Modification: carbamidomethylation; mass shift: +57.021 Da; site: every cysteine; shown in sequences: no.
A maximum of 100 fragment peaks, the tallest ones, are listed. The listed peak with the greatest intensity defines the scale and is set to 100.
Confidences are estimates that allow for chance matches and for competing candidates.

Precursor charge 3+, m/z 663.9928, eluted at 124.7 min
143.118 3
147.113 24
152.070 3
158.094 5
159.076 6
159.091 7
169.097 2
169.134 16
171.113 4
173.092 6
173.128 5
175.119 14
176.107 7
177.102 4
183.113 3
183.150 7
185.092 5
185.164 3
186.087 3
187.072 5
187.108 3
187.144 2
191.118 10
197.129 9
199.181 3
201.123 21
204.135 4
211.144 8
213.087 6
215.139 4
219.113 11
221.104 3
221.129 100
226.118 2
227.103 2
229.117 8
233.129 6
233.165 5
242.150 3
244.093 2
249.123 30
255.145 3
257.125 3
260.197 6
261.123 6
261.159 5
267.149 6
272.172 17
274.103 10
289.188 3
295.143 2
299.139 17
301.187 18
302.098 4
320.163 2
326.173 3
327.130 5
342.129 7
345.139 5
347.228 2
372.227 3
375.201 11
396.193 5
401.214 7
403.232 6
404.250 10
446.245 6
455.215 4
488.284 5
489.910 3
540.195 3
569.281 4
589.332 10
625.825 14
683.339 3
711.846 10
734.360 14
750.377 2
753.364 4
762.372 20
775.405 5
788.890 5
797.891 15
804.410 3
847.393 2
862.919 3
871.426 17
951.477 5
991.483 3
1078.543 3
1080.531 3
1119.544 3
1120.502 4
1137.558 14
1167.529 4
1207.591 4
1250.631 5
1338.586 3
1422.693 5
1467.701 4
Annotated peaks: y_1 at 147.113 | y_2 at 260.197 | y_3 at 347.228 | y_4 at 404.250 | y_8 at 951.477 | y_9 at 1080.531 | y_10 at 1137.558 | y_10(2+) at 569.281 | y_11 at 1250.631 | y_11(2+) at 625.825 | y_12(2+) at 683.339 | y_13 at 1422.693 | y_13(2+) at 711.846 | y_14(2+) at 762.372 | y_15(2+) at 797.891 | y_16(2+) at 871.426 | b_2 at 249.123 | b_3 at 396.193 | y_10-H2O at 1119.544 | y_14-H2O(2+) at 753.364 | y_15-H2O(2+) at 788.890 | y_16-NH3(2+) at 862.919 | a_2 at 221.129 | IG-CO internal at 143.118 | TG internal at 159.076 | IG internal at 171.113 | AT internal at 173.092 | SL-CO internal at 173.128 | SL-H2O internal at 183.113 | GE internal at 187.072 | FA-CO internal at 191.118 | SL internal at 201.123 | FA internal at 219.113 | DI internal at 229.117 | FF-CO internal at 267.149 | TGD internal at 274.103 | FF internal at 295.143 | EDG internal at 302.098 | FAT internal at 320.163 | ATGD internal at 345.139
Leading candidate: TFFATGDIGEFREDGSLK (confidence 0.99)
Modified residues: none | Elemental formula: C89H132N22O30 | Calculated mass: 1988.9480 Da | Error: +4.3 ppm | Share of listed intensity explained: 55% | Cleavages seen: 13 of 17 | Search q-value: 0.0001 | Species: Caenorhabditis elegans | Neutral mass: 1988.957 Da

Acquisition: The study's record names Caenorhabditis elegans and Homo sapiens. For digestion, trypsin was used. Peptides were fragmented with HCD and the spectra were recorded on Q Exactive HF.